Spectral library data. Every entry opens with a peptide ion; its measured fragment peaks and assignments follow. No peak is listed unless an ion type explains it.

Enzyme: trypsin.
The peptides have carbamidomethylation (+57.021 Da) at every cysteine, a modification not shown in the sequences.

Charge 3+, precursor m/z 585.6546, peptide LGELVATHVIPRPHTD
409.212,7.4 y7-H2O²⁺
579.647,9.7 precursor-H2O³⁺
622.323,17.9 y11²⁺
622.831,19.3 y11²⁺ M+1
671.861,40.4 y12²⁺
722.352,49.4 y6
835.438,10.5 y7
934.505,14.6 y8
1071.560,32.8 y9
1584.841,48.7 y14
1641.864,100.0 y15
1754.943,37.7 precursor
Confidence: 0.99